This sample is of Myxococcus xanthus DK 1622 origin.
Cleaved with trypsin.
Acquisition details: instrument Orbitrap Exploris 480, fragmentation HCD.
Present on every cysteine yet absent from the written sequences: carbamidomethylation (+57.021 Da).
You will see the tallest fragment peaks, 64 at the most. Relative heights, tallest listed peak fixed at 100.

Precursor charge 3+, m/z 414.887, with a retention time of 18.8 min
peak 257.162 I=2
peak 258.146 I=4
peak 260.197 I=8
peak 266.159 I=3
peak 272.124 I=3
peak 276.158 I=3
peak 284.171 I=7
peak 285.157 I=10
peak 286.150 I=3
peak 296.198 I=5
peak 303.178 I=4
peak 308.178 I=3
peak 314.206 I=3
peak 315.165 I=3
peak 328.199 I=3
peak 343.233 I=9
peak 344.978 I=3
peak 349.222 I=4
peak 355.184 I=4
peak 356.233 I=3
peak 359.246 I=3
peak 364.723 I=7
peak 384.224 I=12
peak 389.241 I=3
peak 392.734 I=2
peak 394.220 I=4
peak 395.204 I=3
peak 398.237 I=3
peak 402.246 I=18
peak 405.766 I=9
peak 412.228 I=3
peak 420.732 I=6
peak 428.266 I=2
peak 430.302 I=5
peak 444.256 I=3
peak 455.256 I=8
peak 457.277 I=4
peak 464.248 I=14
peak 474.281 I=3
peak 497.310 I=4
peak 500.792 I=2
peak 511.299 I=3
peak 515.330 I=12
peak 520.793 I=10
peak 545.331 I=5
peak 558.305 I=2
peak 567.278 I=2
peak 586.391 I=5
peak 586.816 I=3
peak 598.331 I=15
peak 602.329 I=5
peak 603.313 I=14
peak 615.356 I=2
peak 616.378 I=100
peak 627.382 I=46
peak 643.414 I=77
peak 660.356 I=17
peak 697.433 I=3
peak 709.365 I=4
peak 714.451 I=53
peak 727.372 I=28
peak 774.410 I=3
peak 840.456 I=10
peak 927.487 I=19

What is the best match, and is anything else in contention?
{"AMISIESVQHK": "very high"}

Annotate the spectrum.
  284.171 y2 +HK
  412.228 y3 +Q
  511.299 y4 +V
  598.331 y5 +S
  727.372 y6 +E
  840.456 y7 +I
  420.732 y7++
  927.487 y8 +S
  464.248 y8++
  520.793 y9++ +I
  266.159 y2-H2O
  394.220 y3-H2O
  395.204 y3-NH3
  709.365 y6-H2O
  355.184 y6-H2O++
Likely also present: LAGGVAVIK, charge 2, m/z 414.27; its peaks: y2 260.197, b5 398.237, y4 430.302, y6 586.391, y7 643.414, y8 714.451